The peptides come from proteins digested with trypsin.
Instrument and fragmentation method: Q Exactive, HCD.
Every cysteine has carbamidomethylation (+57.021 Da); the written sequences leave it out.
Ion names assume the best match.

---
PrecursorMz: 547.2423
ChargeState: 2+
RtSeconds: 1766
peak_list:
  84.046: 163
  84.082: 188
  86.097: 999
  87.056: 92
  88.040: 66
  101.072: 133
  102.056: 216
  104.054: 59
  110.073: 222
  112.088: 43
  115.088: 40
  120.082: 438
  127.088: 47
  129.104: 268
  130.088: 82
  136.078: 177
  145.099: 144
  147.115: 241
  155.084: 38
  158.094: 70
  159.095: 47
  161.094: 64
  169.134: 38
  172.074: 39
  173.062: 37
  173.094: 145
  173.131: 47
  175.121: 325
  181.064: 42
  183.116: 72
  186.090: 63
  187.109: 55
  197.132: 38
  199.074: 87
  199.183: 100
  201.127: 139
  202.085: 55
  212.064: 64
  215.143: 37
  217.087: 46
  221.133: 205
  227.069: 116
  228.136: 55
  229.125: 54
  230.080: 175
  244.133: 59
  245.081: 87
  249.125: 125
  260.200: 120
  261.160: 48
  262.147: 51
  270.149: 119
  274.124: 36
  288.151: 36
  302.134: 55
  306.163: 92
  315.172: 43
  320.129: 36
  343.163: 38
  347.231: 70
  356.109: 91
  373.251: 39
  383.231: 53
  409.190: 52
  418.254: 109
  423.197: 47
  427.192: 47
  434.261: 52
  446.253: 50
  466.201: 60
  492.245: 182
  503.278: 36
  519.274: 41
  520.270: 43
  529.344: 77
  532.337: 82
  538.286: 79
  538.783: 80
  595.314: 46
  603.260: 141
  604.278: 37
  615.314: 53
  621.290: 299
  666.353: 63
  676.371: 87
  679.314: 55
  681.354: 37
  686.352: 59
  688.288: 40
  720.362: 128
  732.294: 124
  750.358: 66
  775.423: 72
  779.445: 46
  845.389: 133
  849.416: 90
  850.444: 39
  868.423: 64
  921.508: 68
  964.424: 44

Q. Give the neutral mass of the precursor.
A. From (m/z − 1.00728) × 2 we get 1092.470 Da.

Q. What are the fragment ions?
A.
175.121 → y1 +R
306.163 → y2 +M
492.245 → y3 +W
621.290 → y4 +E
720.362 → y5 +V
964.424 → y7 +DE
245.081 → b2 +ED
158.094 → y1-17
288.151 → y2-18
227.069 → b2-18
356.109 → b3-18
102.056 → a1
217.087 → a2
84.046 → E-18 immonium
88.040 → D immonium
104.054 → M immonium
112.088 → R-17 immonium
159.095 → W immonium

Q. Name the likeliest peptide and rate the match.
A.
  EDEVEWMR, high, 99%

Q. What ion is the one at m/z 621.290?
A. m/z: 621.290 | Ion: y4 | Description: the last 4 residues (EWMR), charge 1+